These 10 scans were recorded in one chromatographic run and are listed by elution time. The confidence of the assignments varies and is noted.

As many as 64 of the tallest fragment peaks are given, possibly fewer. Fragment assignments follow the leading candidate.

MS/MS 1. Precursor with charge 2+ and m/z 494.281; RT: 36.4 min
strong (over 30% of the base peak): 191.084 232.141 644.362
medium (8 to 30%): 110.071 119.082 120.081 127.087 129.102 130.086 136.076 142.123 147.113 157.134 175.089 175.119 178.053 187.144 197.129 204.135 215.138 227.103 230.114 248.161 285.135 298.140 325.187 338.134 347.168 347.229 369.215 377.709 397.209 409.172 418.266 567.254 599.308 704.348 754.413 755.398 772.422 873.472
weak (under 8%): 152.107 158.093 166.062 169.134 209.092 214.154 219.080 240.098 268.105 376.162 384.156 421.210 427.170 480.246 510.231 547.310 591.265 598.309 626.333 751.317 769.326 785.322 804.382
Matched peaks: y1-H2O (129.10), y1-NH3 (130.09), y1 (147.11), a2 (187.14), b2-H2O (197.13), b2 (215.14), y2 (248.16), internal-PEA (298.14), b3-H2O (325.19), y3 (347.23), y7-H2O++ (377.71), internal-PEAV (397.21), y4 (418.27), y5 (547.31), y6 (644.36), y7-H2O (754.41), y7-NH3 (755.40), y7 (772.42), y8 (873.47)
Proposed peptide: LTQPEAVTK via the M+1 peak
Assignment confidence: secure
Bond coverage: 8 of 8
Protein's organism: Bombyx mori

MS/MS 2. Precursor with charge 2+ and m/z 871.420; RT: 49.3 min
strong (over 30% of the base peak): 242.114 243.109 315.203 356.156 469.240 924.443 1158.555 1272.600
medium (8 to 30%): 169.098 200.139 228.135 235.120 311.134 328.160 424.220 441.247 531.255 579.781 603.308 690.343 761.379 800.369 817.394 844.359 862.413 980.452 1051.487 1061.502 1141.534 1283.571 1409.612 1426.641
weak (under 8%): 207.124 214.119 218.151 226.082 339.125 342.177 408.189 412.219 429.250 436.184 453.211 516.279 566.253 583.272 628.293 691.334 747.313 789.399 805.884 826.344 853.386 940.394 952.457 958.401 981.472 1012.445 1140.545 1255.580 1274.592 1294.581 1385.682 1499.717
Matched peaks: internal-PA (169.10), y2-H2O (200.14), internal-PH-CO (207.12), y2 (218.15), b2-NH3 (226.08), internal-NI (228.14), internal-PH (235.12), b2 (243.11), y3 (315.20), internal-NIN (342.18), y4-NH3 (412.22), y4 (429.25), b4-NH3 (453.21), y5 (516.28), y10++ (531.26), y11++ (579.78), y6 (603.31), y12-NH3++ (628.29), y7 (690.34), y8 (761.38), y15-NH3++ (805.88), precursor-H2O++ (862.41), y9 (924.44), y10 (1061.50), y11-H2O (1140.55), y11-NH3 (1141.53), y11 (1158.56), y12-NH3 (1255.58), y12 (1272.60), y13 (1385.68), b13-H2O (1409.61), y14 (1499.72)
Proposed peptide: (carb)-AQNINPHYASSSNPAK
Assignment confidence: favoured

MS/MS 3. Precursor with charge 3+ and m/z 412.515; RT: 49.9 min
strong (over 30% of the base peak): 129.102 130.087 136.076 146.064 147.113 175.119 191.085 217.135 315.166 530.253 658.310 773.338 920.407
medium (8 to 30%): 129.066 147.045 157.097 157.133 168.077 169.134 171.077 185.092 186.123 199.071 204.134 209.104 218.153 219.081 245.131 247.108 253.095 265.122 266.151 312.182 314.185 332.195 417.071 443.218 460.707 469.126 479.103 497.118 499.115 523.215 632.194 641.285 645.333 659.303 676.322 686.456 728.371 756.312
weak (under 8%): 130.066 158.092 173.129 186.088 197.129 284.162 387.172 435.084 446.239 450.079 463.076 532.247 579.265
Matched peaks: y1-NH3 (158.09), y1 (175.12), a2 (191.09), b2 (219.08), y2 (312.18), y6++ (387.17), y3 (443.22), y7++ (460.71), y4 (530.25), y5-NH3 (641.29), y5 (658.31), y6-NH3 (756.31), y6 (773.34), y7 (920.41)
Proposed peptide: MSPFN(deam)QSMHR
Assignment confidence: probable
Bond coverage: 8 of 9
Protein's organism: Bombyx mori

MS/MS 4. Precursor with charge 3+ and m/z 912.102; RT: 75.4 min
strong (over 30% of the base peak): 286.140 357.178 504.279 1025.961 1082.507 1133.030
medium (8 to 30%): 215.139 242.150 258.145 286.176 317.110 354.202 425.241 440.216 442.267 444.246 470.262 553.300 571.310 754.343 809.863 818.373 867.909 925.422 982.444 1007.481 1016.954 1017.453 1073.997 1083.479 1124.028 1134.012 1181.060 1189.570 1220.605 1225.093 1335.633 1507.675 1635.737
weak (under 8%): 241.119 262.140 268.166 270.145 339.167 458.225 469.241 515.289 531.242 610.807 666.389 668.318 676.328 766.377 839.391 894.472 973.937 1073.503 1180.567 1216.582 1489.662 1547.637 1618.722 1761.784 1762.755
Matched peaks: internal-LT (215.14), internal-GLA (242.15), a3 (258.15), y2 (262.14), internal-ALT-H2O (268.17), b3 (286.14), internal-ALT (286.18), internal-SND (317.11), b4-H2O (339.17), b4 (357.18), a5 (442.27), b5 (470.26), y4 (504.28), b6-H2O (553.30), b6 (571.31), y11++ (610.81), b7-H2O (666.39), y12++ (668.32), y6 (676.33), y14++ (754.34), y15-NH3++ (809.86), y15++ (818.37), y7 (839.39), y16++ (867.91), y17++ (925.42), y18-NH3++ (973.94), y18++ (982.44), y9 (1007.48), y19-H2O++ (1016.95), y19-NH3++ (1017.45), y19++ (1025.96), y20-H2O++ (1073.50), y20-NH3++ (1074.00), y20++ (1082.51), y21-H2O++ (1124.03), y21++ (1133.03), y22-H2O++ (1180.57), y22-NH3++ (1181.06), y22++ (1189.57), y23-NH3++ (1216.58), y11 (1220.61), y23++ (1225.09), y12 (1335.63), y14-H2O (1489.66), y14 (1507.68), y15-NH3 (1618.72), y15 (1635.74)
Proposed peptide: DGLALTLSNDVQGDDGRPAYGDGK(cam)DK
Assignment confidence: favoured

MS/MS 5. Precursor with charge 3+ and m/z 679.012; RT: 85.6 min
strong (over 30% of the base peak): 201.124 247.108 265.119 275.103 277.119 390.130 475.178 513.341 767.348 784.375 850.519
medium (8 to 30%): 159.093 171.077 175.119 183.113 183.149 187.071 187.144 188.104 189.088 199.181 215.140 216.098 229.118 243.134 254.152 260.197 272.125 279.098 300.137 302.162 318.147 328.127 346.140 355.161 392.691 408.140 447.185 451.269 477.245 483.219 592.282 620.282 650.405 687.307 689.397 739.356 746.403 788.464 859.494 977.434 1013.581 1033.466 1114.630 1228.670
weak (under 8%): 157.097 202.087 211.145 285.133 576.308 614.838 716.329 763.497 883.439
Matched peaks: internal-PGV (254.15), y2 (260.20), a2 (265.12), b2-H2O (275.10), b3-H2O (390.13), b3 (408.14), y5 (513.34), y11++ (614.84), y6 (650.41), y7 (763.50), y8 (850.52), y9 (1013.58), y10 (1114.63), y11 (1228.67)
Proposed peptide: EYDIEGVNTYSLHPGVIK via the M+1 peak
Assignment confidence: secure
Bond coverage: 9 of 17

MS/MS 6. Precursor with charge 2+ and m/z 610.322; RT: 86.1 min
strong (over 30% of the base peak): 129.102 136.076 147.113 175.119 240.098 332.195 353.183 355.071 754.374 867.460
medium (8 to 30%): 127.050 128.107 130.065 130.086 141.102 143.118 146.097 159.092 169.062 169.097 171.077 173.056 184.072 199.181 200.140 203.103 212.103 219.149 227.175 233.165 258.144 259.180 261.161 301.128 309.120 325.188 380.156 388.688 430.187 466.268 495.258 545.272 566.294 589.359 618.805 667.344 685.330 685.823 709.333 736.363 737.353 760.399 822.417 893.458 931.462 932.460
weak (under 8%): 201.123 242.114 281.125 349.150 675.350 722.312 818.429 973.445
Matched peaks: y1-H2O (129.10), y1-NH3 (130.09), Y immonium (136.08), y1 (147.11), b2 (169.06), internal-LL-CO (199.18), internal-LS (201.12), a3 (212.10), internal-LL (227.18), b3 (240.10), y2-NH3 (258.14), a4 (325.19), y3 (332.20), internal-YGQ (349.15), b4 (353.18), b5 (466.27), y4 (495.26), y5 (566.29), y6 (667.34), y7-H2O (736.36), y7-NH3 (737.35), y7 (754.37), y8 (867.46)
Proposed peptide: AN(-nh3)ALLSTAYGQK
Assignment confidence: favoured

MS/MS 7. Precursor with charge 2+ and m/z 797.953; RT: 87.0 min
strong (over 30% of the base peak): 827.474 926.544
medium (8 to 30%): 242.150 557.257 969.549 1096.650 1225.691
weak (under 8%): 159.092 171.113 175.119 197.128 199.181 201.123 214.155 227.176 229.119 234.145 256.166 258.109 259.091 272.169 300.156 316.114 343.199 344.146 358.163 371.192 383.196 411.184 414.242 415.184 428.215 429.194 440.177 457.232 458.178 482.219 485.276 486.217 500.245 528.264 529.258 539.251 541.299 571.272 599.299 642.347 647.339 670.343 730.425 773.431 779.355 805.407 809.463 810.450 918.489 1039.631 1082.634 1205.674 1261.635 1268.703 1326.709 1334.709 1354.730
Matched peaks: y1 (175.12), b3 (256.17), y11++ (485.28), y9 (773.43), y11 (969.55), y12 (1082.63), y14 (1268.70)
Proposed peptide: VGVAGELPVGGVTAVGGR
Assignment confidence: favoured

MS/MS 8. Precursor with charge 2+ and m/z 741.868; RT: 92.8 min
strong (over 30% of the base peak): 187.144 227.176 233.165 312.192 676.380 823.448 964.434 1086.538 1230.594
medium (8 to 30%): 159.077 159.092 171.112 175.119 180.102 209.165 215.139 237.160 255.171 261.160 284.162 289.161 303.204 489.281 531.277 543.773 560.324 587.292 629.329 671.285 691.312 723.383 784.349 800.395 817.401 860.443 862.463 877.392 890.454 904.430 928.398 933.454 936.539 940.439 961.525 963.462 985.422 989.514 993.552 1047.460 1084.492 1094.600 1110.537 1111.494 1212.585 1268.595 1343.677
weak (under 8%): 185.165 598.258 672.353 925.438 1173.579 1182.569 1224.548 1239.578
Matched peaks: y1 (175.12), y6 (676.38), y7 (823.45), y8 (936.54), y9 (993.55), y10 (1094.60)
Proposed peptide: SN(deam)GETGLFPAAYVR
Assignment confidence: probable
Bond coverage: 6 of 13
Protein's organism: Bombyx mori

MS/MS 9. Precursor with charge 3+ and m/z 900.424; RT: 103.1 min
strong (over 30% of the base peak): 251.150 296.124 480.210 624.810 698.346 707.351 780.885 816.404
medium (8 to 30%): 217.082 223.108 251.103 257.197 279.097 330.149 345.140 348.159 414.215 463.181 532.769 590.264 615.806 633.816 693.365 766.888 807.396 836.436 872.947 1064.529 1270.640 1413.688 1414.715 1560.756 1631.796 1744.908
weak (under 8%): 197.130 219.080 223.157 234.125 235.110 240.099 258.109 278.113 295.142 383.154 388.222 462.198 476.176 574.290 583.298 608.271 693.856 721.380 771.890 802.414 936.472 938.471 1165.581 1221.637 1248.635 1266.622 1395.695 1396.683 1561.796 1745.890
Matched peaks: internal-SE (217.08), internal-MS (219.08), internal-SY-CO (223.11), a2 (223.16), internal-EQ-H2O (240.10), internal-SY (251.10), b2 (251.15), internal-EQ (258.11), y2-H2O (278.11), y2-NH3 (279.10), internal-FF (295.14), y2 (296.12), internal-SEQ (345.14), internal-PSY (348.16), y3 (383.15), b3 (414.22), y4-H2O (462.20), y4-NH3 (463.18), y4 (480.21), b10++ (532.77), b11-H2O++ (574.29), b11++ (583.30), y5-H2O (590.26), y5 (608.27), b12-H2O++ (624.81), b12++ (633.82), b13-H2O++ (698.35), b13++ (707.35), b6 (721.38), b14++ (780.89), b15-H2O++ (807.40), b15++ (816.40), b16++ (872.95), b8 (936.47), b17++ (938.47), b10 (1064.53), b11 (1165.58), b12 (1266.62), b13-H2O (1395.70), b13-NH3 (1396.68), b13 (1413.69), b14 (1560.76), b15 (1631.80)
Proposed peptide: LHYIGHSQGATTFFALMSEQPSYN
Assignment confidence: secure
Bond coverage: 16 of 23
Protein's organism: Bombyx mori

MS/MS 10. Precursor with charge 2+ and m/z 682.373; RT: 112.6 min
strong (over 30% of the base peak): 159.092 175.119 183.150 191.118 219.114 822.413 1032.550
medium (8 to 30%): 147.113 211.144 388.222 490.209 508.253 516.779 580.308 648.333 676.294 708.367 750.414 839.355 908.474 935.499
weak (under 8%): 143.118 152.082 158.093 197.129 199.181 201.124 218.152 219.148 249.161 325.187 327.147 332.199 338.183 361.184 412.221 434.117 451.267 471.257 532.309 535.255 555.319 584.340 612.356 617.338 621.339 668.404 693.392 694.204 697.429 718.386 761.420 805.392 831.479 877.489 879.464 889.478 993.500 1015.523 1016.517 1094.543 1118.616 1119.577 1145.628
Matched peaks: y1-NH3 (158.09), y1 (175.12), internal-LP-CO (183.15), a2 (191.12), internal-SL (201.12), internal-LP (211.14), b2 (219.11), internal-PLN (325.19), b3 (332.20), y3 (361.18), internal-PLNS (412.22), y4 (508.25), y9++ (516.78), y5 (621.34), y6 (708.37), y7-NH3 (805.39), y7 (822.41), y8 (935.50), y9-NH3 (1015.52), y9 (1032.55), y10 (1145.63)
Proposed peptide: FALPLNSLFADR
Assignment confidence: favoured

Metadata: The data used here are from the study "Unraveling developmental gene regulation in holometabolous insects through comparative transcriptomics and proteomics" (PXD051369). This sample is of Bombyx mori origin. Developmental time course of the silkworm Bombyx mori covering egg, larval, pupal and adult stages, profiled by paired proteomics and 3' RNA-seq from the same whole-animal samples. Five pooled replicates per timepoint were measured by label-free single-shot proteomics to characterise stage-specific protein dynamics and compare them with transcripts and with Drosophila melanogaster. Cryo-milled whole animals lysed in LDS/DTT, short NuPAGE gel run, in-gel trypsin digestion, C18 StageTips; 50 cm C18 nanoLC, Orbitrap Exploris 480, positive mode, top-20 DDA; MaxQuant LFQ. Digestion of the proteins employed trypsin. Instrument: Orbitrap Exploris 480; fragmentation: HCD.